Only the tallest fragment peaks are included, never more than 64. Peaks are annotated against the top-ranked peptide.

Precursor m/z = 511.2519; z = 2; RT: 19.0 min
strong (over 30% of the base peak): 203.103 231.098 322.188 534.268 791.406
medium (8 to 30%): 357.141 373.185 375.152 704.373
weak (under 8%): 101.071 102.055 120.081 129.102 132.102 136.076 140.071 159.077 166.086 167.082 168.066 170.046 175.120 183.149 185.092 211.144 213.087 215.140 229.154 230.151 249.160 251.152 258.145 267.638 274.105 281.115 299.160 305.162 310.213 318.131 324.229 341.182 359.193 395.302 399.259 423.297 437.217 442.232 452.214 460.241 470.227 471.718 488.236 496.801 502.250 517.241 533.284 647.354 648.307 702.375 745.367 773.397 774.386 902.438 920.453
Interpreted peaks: y(1) = 175.12; y(2) = 322.19; y(3) = 437.22; y(4) = 534.27; y(4)^2 = 267.64; y(5) = 647.35; y(6) = 704.37; y(7) = 791.41; y(8) = 920.45; b(2) = 231.10; b(3) = 318.13; b(4) = 375.15; b(5) = 488.24; y(2)-17 = 305.16; y(4)-17 = 517.24; y(7)-18 = 773.40; y(7)-17 = 774.39; y(8)-18 = 902.44; y(8)-17^2 = 452.21; b(2)-18 = 213.09; b(4)-18 = 357.14; b(5)-18 = 470.23; a(2) = 203.10; a(5) = 460.24; precursor-18^2 = 502.25; int. IP-28 = 183.15; int. IP = 211.14; int. SGI = 258.15; int. ESG = 274.11; imm(E) = 102.06; imm(F) = 120.08
Proposed sequence: TESGIPDFR - almost certain
Mass error: +1.6 ppm | Cleavages seen: 8 of 8 | Measured neutral mass: 1020.489 Da

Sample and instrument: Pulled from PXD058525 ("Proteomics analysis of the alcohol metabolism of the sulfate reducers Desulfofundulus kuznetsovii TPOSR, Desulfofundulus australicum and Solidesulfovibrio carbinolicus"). Sample conditions: organism: Desulfofundulus kuznetsovii; strain: TPOSR; material: cells; genotype: wild type; treatment: electron donor: butanol; dose: 5 mM; medium: sulfate basal medium with cobalt and vitamin B12; time: mid-exponential phase; setting: 55 °C. The enzyme used for digestion was trypsin. Note that the data were acquired on Orbitrap Exploris 480 with HCD fragmentation.